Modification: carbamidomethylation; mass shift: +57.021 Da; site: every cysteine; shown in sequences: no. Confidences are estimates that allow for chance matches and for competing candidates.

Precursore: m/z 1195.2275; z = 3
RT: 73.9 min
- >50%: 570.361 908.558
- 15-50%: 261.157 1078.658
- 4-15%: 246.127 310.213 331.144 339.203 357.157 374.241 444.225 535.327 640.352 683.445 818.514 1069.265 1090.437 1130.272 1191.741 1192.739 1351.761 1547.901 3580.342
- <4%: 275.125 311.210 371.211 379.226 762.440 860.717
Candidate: IFCSCSTSFGESPNSNTCPVCLGLPGALPVLNK
Estimated probability: 0.90
Calculated monoisotopic mass: 3582.6615 Da; Error: -0.2 ppm; Explained intensity: 88%; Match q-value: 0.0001; Species: Helicobacter pylori; Measured neutral mass: 3582.661 Da; Residues the ladder does not order: I1-F2, C3-F9, G10-C18, P19-V20, G23-L24, P25-A27, P29-V30, L31-K33
Ion assignments: [(261.157, "b2"), (310.213, "int(LPV)"), (331.144, "int(CLG)"), (339.203, "int(LPGA)"), (357.157, "int(CPV)"), (374.241, "y3"), (444.225, "int(CLGL)"), (535.327, "int(PGALPV)"), (570.361, "y5"), (640.352, "int(PVCLGL)"), (683.445, "y6"), (908.558, "y9"), (1078.658, "y11"), (1090.437, "b9"), (1191.741, "y12"), (1192.739, "y12 iso1"), (1351.761, "y13"), (1547.901, "y15")]

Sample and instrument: Sample conditions: organism: Helicobacter pylori. Protease for the digest: trypsin.